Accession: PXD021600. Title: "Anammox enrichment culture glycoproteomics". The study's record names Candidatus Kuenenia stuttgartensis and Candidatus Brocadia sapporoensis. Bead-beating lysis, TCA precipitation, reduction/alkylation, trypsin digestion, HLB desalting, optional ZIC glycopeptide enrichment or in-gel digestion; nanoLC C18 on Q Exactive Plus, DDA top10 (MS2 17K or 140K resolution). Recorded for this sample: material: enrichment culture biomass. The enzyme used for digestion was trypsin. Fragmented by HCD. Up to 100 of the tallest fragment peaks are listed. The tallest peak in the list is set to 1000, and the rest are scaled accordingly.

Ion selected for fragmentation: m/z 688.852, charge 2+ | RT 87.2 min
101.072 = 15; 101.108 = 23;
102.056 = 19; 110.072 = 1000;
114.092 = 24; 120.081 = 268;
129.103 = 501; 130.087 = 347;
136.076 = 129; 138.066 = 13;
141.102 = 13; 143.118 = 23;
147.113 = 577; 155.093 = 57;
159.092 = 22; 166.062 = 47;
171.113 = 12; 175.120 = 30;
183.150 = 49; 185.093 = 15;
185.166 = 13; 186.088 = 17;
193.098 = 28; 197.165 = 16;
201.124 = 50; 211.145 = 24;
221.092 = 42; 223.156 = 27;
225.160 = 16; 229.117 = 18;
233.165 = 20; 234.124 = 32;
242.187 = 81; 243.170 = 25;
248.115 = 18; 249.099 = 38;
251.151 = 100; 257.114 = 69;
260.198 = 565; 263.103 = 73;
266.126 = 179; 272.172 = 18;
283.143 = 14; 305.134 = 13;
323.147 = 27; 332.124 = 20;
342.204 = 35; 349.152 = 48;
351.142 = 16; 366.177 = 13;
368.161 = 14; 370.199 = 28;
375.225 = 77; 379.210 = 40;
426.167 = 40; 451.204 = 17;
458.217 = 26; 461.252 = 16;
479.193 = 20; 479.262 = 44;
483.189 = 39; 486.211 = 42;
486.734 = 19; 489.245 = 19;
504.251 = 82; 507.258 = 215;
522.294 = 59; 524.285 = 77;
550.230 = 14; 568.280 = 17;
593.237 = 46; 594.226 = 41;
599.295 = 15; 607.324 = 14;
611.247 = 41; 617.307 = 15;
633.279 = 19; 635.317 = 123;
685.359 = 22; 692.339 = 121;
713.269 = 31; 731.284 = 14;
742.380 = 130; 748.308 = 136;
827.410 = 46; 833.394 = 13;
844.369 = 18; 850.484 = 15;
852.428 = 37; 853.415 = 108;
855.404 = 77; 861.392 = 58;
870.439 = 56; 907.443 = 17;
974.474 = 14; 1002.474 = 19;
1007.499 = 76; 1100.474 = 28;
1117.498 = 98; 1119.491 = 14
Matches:
#1 [Formyl]-IDIHQGYFDLK (confidence 90%)
Formula: C64H93N15O19
Monoisotopic mass: 1375.6772 Da
Share of listed intensity explained: 82%
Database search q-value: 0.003
Measured neutral mass: 1375.689 Da
Stretches of unproven order: I1-D2
Fragment annotation:
  101.072 immonium Q
  101.108 immonium K
  110.072 immonium H
  114.092 a1
  120.081 immonium F
  129.103 y1-18
  130.087 y1-17
  136.076 immonium Y
  147.113 y1
  186.088 internal-QG
  193.098 internal-GY-28
  221.092 internal-GY
  223.156 internal-IH-28
  229.117 a2
  242.187 y2-18
  243.170 y2-17
  251.151 internal-IH
  257.114 b2
  260.198 y2
  263.103 internal-FD
  266.126 internal-HQ
  323.147 internal-HQG
  342.204 a3
  349.152 internal-QGY
  366.177 internal-DIH
  368.161 internal-GYF
  370.199 b3
  375.225 y3
  379.210 internal-IHQ
  426.167 internal-YFD
  479.262 a4
  483.189 internal-GYFD
  486.211 internal-HQGY
  489.245 b4-18
  504.251 y8^2
  507.258 b4
  522.294 y4
  607.324 a5
  617.307 b5-18
  635.317 b5
  685.359 y5
  692.339 b6
  742.380 y6
  827.410 a7
  852.428 y7-18
  853.415 y7-17
  855.404 b7
  870.439 y7
  974.474 a8
  1002.474 b8
  1007.499 y8
  1100.474 b9-17
  1117.498 b9